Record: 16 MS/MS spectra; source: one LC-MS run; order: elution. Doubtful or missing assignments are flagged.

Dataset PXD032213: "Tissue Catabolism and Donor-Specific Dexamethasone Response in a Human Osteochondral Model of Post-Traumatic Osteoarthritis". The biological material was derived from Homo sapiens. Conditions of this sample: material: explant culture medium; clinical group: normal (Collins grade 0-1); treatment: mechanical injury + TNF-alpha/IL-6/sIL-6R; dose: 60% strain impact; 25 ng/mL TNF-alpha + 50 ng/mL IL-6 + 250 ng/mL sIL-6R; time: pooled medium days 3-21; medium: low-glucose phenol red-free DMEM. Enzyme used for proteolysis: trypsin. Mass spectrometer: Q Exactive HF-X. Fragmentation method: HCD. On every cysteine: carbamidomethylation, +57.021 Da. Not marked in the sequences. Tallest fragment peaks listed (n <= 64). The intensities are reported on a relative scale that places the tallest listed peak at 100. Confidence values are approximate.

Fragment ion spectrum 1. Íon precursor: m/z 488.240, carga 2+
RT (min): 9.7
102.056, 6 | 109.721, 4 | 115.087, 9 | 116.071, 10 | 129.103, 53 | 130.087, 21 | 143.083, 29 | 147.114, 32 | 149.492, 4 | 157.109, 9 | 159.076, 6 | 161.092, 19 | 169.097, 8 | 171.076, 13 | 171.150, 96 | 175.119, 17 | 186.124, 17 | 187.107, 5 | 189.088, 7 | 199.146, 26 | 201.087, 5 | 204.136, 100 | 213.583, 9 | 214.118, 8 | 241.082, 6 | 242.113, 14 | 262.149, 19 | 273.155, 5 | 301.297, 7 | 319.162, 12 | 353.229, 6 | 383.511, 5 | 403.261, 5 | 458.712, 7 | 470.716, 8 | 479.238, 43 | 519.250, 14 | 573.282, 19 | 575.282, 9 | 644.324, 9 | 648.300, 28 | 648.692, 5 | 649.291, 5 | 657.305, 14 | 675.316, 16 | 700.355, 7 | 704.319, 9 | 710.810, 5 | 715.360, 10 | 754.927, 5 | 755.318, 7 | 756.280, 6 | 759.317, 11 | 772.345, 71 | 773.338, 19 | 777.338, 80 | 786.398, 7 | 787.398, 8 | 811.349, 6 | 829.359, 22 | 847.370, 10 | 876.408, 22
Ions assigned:
m/z 147.114: y1 +K
m/z 204.136: y2 +G
m/z 319.162: y3 +N[Deamidated]
m/z 353.229: b3 +RPV
m/z 657.305: b6 +CGS
m/z 772.345: b7 +N[Deamidated]
m/z 829.359: b8 +G
m/z 129.103: y1-H2O
m/z 130.087: y1-NH3
m/z 186.124: y2-H2O
m/z 187.107: y2-NH3
m/z 755.318: b7-NH3
m/z 811.349: b8-H2O
m/z 479.238: parent-H2O(2+)
Possible sequences:
1. RPVCGSN[Deamidated]GK [98%]

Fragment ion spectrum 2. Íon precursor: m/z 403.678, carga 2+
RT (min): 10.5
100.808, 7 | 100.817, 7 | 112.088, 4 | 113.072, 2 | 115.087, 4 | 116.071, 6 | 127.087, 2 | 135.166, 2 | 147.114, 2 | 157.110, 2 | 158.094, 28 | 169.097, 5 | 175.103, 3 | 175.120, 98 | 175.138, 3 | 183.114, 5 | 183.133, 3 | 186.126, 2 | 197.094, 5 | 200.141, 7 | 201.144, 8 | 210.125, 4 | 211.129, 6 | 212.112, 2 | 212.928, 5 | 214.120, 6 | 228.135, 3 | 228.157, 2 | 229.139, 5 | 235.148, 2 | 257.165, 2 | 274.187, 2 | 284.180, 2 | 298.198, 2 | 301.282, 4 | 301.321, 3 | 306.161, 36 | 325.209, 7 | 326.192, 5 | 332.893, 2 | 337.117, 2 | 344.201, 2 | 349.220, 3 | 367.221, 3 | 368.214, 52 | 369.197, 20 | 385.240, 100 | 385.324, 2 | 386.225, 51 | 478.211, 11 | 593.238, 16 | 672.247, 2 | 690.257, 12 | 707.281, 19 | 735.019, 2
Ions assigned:
m/z 175.120: y1 +R
m/z 306.161: y2 +M
m/z 478.211: y4 +GD
m/z 593.238: y5 +D
m/z 707.281: y6 +N
m/z 214.120: b2 +VN
m/z 157.110: y1-H2O
m/z 158.094: y1-NH3
m/z 690.257: y6-NH3
m/z 197.094: b2-NH3
m/z 186.126: a2
m/z 112.088: R-NH3 immonium
Possible sequences:
1. VNDGDMR [99%]

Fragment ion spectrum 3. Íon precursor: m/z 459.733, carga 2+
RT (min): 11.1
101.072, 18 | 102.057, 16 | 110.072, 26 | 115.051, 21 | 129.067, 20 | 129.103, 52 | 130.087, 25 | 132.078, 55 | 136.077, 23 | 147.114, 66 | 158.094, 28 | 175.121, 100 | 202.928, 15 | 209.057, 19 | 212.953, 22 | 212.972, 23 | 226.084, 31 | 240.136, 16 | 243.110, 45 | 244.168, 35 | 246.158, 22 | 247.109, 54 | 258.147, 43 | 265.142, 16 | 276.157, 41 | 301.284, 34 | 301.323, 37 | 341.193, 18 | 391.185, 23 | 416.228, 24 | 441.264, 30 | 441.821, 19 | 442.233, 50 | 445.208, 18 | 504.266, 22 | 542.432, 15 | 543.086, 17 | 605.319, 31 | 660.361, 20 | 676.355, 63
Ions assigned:
m/z 147.114: y1 +K
m/z 276.157: y2 +E
m/z 391.185: y3 +N[Deamidated]
m/z 504.266: y4 +L
m/z 605.319: y5 +T
m/z 676.355: y6 +A
m/z 243.110: b2 +NQ
m/z 129.103: y1-H2O
m/z 130.087: y1-NH3
m/z 258.147: y2-H2O
m/z 226.084: b2-NH3
m/z 101.072: Q immonium
m/z 102.057: E immonium
Possible sequences:
1. NQATLN[Deamidated]EK [99%]

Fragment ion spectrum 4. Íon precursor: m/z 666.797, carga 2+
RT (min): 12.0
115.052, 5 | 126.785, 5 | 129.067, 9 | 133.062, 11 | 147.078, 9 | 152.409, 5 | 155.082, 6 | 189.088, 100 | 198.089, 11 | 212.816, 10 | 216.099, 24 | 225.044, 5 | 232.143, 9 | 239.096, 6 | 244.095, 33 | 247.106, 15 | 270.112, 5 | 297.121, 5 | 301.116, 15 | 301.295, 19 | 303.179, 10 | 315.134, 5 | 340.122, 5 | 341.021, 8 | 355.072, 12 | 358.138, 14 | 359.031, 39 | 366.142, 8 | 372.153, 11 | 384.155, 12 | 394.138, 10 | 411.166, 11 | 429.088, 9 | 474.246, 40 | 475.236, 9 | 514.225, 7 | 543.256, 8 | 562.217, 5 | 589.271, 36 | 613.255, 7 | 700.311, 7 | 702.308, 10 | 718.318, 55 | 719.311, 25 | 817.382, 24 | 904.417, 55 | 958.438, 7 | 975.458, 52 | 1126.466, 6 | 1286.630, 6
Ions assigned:
m/z 232.143: y2 +GR
m/z 303.179: y3 +A
m/z 474.246: y5 +GN
m/z 589.271: y6 +N[Deamidated]
m/z 718.318: y7 +E
m/z 817.382: y8 +V
m/z 904.417: y9 +S
m/z 975.458: y10 +A
m/z 115.052: b2 +GG
m/z 358.138: b4 +N[Deamidated]Q
m/z 700.311: y7-H2O
m/z 958.438: y10-NH3
m/z 543.256: y11-H2O(2+)
m/z 340.122: b4-H2O
m/z 411.166: b5-H2O
m/z 129.067: AG internal
m/z 216.099: N[Deamidated]Q-CO internal
m/z 244.095: N[Deamidated]Q internal
m/z 301.116: GN[Deamidated]Q internal
m/z 315.134: N[Deamidated]QA internal
m/z 372.153: GN[Deamidated]QA internal
Possible sequences:
1. GGN[Deamidated]QASVEN[Deamidated]GNAGR [85%]
2. GGNQ[Deamidated]ASVEN[Deamidated]GNAGR [10%]

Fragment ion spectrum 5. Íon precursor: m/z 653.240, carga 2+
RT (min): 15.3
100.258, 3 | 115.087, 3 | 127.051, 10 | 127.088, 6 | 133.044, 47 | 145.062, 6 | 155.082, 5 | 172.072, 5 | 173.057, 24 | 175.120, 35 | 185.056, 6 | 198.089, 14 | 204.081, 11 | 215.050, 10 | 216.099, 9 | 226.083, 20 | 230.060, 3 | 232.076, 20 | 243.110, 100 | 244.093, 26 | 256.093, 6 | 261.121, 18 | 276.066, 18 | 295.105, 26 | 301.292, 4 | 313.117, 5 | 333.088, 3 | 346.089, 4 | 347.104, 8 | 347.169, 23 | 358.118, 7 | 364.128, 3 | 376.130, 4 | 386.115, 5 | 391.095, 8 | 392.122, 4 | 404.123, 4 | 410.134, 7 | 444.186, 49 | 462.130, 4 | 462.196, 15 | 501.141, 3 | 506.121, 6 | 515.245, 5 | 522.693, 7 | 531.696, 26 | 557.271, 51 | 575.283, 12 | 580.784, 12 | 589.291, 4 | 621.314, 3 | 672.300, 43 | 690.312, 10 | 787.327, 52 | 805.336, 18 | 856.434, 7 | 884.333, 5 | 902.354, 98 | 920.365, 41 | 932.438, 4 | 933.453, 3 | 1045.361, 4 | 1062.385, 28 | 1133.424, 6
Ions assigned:
m/z 175.120: y1 +R
m/z 347.169: y3 +GD
m/z 444.186: y4 +D[Dehydrated]
m/z 557.271: y5 +I
m/z 672.300: y6 +D
m/z 787.327: y7 +D
m/z 902.354: y8 +D
m/z 1062.385: y9 +C
m/z 531.696: y9(2+)
m/z 1133.424: y10 +A
m/z 173.057: b2 +GD
m/z 244.093: b3 +A
m/z 404.123: b4 +C
m/z 1045.361: y9-NH3
m/z 522.693: y9-H2O(2+)
m/z 226.083: b3-H2O
m/z 386.115: b4-H2O
m/z 501.141: b5-H2O
m/z 145.062: a2
m/z 216.099: a3
m/z 376.130: a4
m/z 204.081: AC-CO internal
m/z 232.076: AC internal
m/z 276.066: CD internal
m/z 346.089: DDD internal
m/z 347.104: DAC internal
m/z 391.095: CDD internal
m/z 462.130: DACD internal
m/z 506.121: CDDD internal
m/z 133.044: C(cam) immonium
Possible sequences:
1. GDACDDDID[Dehydrated]GDR [55%]
2. GDACDDD[Dehydrated]IDGDR [25%]
3. GDACDD[Dehydrated]DIDGDR [5%]
4. other [15%]

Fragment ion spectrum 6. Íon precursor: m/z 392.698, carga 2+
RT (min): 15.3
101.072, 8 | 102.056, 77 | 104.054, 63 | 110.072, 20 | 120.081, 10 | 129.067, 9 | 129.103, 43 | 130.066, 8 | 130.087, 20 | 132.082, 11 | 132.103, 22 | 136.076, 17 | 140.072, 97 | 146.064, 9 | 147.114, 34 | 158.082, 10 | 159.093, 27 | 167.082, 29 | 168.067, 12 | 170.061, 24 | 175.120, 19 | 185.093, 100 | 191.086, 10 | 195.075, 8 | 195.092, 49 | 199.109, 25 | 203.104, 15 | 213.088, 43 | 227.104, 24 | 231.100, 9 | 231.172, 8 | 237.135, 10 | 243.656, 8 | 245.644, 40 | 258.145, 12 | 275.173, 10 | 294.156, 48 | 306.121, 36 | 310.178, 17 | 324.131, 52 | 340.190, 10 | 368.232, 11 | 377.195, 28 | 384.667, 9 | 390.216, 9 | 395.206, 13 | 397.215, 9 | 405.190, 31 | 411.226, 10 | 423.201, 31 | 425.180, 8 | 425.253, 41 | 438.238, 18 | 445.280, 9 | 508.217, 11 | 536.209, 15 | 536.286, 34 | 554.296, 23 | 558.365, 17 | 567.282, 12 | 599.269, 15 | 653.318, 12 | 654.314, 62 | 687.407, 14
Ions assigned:
m/z 132.103: y1 +I
m/z 231.172: y2 +V
m/z 368.232: y3 +H
m/z 425.253: y4 +G
m/z 554.296: y5 +E
m/z 231.100: b2 +ET
m/z 536.286: y5-H2O
m/z 213.088: b2-H2O
m/z 536.209: b5-H2O
m/z 102.056: a1
m/z 203.104: a2
m/z 294.156: GHV internal
m/z 306.121: EGH-H2O internal
m/z 324.131: EGH internal
m/z 423.201: EGHV internal
m/z 425.180: TEGH internal
m/z 110.072: H immonium
Possible sequences:
1. ETEGHVI [98%]

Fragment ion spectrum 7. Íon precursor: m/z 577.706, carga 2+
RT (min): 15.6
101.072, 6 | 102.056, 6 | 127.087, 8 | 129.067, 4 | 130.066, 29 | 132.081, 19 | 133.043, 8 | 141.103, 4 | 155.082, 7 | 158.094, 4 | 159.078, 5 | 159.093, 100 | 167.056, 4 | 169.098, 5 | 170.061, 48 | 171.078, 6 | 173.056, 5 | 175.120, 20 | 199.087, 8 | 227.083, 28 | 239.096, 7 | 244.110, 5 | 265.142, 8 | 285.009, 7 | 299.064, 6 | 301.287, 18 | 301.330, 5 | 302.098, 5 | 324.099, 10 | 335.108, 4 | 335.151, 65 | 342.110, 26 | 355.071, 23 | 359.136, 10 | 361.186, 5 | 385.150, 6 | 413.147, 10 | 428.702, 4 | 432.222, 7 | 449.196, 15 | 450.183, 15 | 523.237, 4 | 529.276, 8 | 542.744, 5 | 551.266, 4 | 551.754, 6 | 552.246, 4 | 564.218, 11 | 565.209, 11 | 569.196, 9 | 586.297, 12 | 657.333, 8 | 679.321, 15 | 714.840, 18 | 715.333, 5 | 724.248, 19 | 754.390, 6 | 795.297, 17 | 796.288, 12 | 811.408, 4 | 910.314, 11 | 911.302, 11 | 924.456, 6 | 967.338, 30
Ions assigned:
m/z 175.120: y1 +R
m/z 335.151: y2 +C
m/z 450.183: y3 +N[Deamidated]
m/z 565.209: y4 +D
m/z 796.288: y6 +AC
m/z 911.302: y7 +D
m/z 244.110: b2 +WG
m/z 359.136: b3 +D
m/z 158.094: y1-NH3
m/z 569.196: parent-NH3(2+)
m/z 133.043: C(cam) immonium
m/z 159.093: W immonium
Possible sequences:
1. WGDACDN[Deamidated]CR [90%]
2. WGDACDNCR at M+1 [5%]

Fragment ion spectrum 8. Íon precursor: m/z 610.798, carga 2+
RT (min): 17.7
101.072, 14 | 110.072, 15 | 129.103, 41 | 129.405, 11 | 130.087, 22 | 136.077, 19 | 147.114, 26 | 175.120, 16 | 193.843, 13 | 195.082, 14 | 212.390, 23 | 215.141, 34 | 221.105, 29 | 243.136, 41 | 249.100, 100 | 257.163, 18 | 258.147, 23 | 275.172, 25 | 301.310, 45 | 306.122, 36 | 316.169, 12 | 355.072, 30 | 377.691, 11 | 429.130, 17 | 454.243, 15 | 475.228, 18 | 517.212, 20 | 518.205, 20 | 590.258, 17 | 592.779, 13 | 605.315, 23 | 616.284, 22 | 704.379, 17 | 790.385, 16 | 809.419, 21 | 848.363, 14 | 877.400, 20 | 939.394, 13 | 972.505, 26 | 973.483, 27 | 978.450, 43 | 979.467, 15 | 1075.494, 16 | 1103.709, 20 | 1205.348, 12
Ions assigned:
m/z 147.114: y1 +K
m/z 275.172: y2 +Q
m/z 605.315: y5 +CAV
m/z 704.379: y6 +V
m/z 972.505: y9 +GPN
m/z 249.100: b2 +Q[Ammonia-loss]H
m/z 306.122: b3 +G
m/z 517.212: b5 +PN
m/z 616.284: b6 +V
m/z 129.103: y1-H2O
m/z 130.087: y1-NH3
m/z 257.163: y2-H2O
m/z 258.147: y2-NH3
m/z 221.105: a2
m/z 101.072: Q immonium
m/z 110.072: H immonium
Possible sequences:
1. Q[Ammonia-loss]HGPNVCAVQK [70%]
2. other [30%]

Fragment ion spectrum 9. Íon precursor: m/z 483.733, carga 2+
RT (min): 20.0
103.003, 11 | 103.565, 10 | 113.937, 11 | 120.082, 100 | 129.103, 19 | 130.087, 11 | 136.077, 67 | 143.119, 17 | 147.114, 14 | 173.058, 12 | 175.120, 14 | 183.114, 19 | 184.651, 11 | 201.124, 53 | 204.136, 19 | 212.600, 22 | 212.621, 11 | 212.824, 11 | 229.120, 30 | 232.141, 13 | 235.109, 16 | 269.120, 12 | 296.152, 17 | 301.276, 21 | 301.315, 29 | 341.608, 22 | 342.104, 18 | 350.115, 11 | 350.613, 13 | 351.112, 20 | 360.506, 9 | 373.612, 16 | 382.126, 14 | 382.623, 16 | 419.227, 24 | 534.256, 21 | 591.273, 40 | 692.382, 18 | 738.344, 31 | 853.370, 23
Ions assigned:
m/z 147.114: y1 +K
m/z 204.136: y2 +G
m/z 419.227: y4 +SQ
m/z 534.256: y5 +N[Deamidated]
m/z 591.273: y6 +G
m/z 738.344: y7 +F
m/z 853.370: y8 +D
m/z 229.120: b2 +LD
m/z 129.103: y1-H2O
m/z 130.087: y1-NH3
m/z 201.124: a2
m/z 173.058: GN[Deamidated] internal
m/z 120.082: F immonium
Possible sequences:
1. LDFGN[Deamidated]SQGK [98%]

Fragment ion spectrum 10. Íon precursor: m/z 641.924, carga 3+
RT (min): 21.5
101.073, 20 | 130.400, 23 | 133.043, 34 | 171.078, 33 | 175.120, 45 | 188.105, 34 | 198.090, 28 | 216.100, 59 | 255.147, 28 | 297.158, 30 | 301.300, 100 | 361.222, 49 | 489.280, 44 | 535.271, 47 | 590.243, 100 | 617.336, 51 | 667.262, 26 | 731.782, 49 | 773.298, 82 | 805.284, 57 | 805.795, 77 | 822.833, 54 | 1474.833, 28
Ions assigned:
m/z 175.120: y1 +R
m/z 361.222: y3 +SV
m/z 489.280: y4 +Q
m/z 617.336: y5 +Q
m/z 667.262: y11(2+)
m/z 731.782: y12(2+) +E
m/z 216.100: b2 +NT
m/z 198.090: b2-H2O
m/z 297.158: b3-H2O
m/z 188.105: a2
m/z 101.073: Q immonium
m/z 133.043: C(cam) immonium
Possible sequences:
1. NTVM[Oxidation]ECDACGMQQSVR plus a sodium ion in place of a proton (+21.982 Da), site not determined [80%]
2. NTVMECDACGM[Oxidation]QQSVR with a sodium ion in place of a proton (+21.982 Da) (unlocalised) [5%]

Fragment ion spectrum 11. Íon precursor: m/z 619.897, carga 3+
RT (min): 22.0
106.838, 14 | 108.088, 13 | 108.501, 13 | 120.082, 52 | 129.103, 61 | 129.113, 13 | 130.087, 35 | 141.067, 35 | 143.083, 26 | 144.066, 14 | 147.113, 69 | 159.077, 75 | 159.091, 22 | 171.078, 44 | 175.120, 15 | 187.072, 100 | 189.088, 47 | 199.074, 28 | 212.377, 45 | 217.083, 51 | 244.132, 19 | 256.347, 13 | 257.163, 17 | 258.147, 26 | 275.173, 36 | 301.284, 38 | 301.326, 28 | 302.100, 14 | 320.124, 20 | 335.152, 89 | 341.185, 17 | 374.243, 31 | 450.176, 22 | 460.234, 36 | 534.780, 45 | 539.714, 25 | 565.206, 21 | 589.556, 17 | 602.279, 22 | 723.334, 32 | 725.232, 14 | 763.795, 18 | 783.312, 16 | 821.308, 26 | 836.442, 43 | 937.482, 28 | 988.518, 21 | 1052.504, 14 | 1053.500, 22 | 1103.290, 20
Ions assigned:
m/z 175.120: y1 +R
m/z 335.152: y2 +C
m/z 450.176: y3 +N[Deamidated]
m/z 565.206: y4 +D
m/z 725.232: y5 +C
m/z 763.795: y12(2+)
m/z 821.308: y13(2+) +D
m/z 217.083: b2 +N[Deamidated]T
m/z 199.074: b2-H2O
m/z 189.088: a2
m/z 129.113: R immonium
m/z 159.091: W immonium
Possible sequences:
1. N[Deamidated]TDEDKWGDACDN[Deamidated]CR [98%]

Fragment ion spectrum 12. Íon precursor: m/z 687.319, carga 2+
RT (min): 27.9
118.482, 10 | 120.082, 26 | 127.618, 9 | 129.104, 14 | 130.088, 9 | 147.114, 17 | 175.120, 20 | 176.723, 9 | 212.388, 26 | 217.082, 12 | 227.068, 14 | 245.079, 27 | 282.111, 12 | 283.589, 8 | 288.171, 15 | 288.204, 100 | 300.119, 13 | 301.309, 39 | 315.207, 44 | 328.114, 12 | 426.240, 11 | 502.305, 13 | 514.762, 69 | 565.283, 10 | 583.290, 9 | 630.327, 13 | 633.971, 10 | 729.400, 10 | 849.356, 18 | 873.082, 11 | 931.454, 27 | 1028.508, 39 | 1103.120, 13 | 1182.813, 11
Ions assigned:
m/z 147.114: y1 +K
m/z 315.207: y3 +PA
m/z 630.327: y5 +WE
m/z 729.400: y6 +V
m/z 931.454: y8 +N[Deamidated]S
m/z 1028.508: y9 +P
m/z 514.762: y9(2+)
m/z 565.283: y10(2+) +T
m/z 245.079: b2 +ED
m/z 129.104: y1-H2O
m/z 130.088: y1-NH3
m/z 426.240: y4-H2O
m/z 227.068: b2-H2O
m/z 328.114: b3-H2O
m/z 217.082: a2
m/z 282.111: PN[Deamidated]S-H2O internal
m/z 300.119: PN[Deamidated]S internal
Possible sequences:
1. EDTPN[Deamidated]SVWEPAK [95%]

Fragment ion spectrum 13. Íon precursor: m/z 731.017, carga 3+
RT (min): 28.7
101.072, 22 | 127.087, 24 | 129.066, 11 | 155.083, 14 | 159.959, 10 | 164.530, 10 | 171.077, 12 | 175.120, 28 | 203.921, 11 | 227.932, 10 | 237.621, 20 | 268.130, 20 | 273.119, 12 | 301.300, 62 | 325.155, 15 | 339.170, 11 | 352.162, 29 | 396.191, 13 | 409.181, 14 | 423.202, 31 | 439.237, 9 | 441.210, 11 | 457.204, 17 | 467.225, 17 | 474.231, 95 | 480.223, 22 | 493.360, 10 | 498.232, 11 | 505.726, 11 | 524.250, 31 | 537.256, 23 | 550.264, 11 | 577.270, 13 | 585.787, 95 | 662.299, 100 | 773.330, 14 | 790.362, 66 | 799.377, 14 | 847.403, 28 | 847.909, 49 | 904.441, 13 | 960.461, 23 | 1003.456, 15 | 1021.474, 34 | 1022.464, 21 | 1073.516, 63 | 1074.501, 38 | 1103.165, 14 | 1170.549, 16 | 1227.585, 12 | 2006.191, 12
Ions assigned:
m/z 175.120: y1 +R
m/z 474.231: y4 +P[Oxidation]GE
m/z 237.621: y4(2+)
m/z 662.299: y6 +GM
m/z 790.362: y7 +Q
m/z 960.461: y9 +GL
m/z 1073.516: y10 +P[Oxidation]
m/z 537.256: y10(2+)
m/z 1170.549: y11 +P
m/z 585.787: y11(2+)
m/z 1227.585: y12 +G
m/z 847.403: y17(2+)
m/z 129.066: b2 +GA
m/z 273.119: b4 +SG
m/z 441.210: b6 +PA
m/z 498.232: b7 +G
m/z 1021.474: b13
m/z 457.204: y4-NH3
m/z 773.330: y7-NH3
m/z 352.162: b5-H2O
m/z 423.202: b6-H2O
m/z 480.223: b7-H2O
m/z 577.270: b8-H2O
m/z 1003.456: b13-H2O
m/z 101.072: a2
m/z 127.087: GP-CO internal
m/z 155.083: GP internal
m/z 171.077: P[Oxidation]G internal
m/z 268.130: GPP[Oxidation] internal
m/z 339.170: AGPP[Oxidation] internal
m/z 396.191: QGPP[Oxidation] internal
m/z 467.225: PP[Oxidation]GAQ internal
m/z 524.250: PP[Oxidation]GAQG internal
m/z 847.909: y17(2+) isotope
Possible sequences:
1. GASGPAGPP[Oxidation]GAQGPP[Oxidation]GLQGMP[Oxidation]GER [70%]
2. other [30%]

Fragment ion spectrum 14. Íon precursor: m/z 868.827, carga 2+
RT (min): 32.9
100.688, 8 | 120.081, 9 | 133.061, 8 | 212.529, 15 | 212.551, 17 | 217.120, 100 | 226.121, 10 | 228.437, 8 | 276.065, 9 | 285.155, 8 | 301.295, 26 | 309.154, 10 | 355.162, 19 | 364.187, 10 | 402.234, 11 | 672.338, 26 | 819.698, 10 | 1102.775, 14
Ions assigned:
m/z 217.120: y2 +PT
m/z 364.187: y3 +F
m/z 672.338: y6 +PPN
m/z 276.065: b2 +DC
m/z 226.121: PQ internal
m/z 309.154: PPN internal
m/z 355.162: PQE internal
m/z 120.081: F immonium
Possible sequences:
1. DCPQECDCPPNFPT [90%]

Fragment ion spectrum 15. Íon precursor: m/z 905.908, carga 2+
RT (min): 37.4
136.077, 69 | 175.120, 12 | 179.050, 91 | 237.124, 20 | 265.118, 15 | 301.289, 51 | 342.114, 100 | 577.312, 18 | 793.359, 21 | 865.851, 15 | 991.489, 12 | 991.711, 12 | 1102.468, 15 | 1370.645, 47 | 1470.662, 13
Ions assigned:
m/z 179.050: y1 +C
m/z 342.114: y2 +Y
m/z 265.118: b2 +TY
m/z 577.312: b5 +GVR
m/z 991.489: b9
m/z 237.124: a2
m/z 136.077: Y immonium
Possible sequences:
1. TYGVRPSTETYDVYC [90%]

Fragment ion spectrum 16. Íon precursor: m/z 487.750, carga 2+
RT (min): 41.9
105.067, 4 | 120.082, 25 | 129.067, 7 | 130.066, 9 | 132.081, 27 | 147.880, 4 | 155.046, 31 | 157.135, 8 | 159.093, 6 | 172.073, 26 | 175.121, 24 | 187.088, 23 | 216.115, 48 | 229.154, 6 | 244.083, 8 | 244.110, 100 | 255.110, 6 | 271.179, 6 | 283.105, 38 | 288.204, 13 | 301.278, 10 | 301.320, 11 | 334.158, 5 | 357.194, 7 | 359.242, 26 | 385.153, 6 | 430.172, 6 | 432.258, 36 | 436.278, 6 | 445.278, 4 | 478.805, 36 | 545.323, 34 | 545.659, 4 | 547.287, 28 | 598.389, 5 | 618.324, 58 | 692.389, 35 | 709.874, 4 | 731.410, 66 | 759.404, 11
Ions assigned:
m/z 175.121: y1 +R
m/z 288.204: y2 +I
m/z 359.242: y3 +A
m/z 545.323: y4 +W
m/z 692.389: y5 +F
m/z 172.073: b2 +GN
m/z 283.105: b3 +Q[Ammonia-loss]
m/z 430.172: b4 +F
m/z 271.179: y2-NH3
m/z 155.046: b2-NH3
m/z 255.110: a3
m/z 120.082: F immonium
m/z 159.093: W immonium
Possible sequences:
1. GNQ[Ammonia-loss]FWAIR [65%]
2. GN[Ammonia-loss]QFWAIR [10%]
3. other [25%]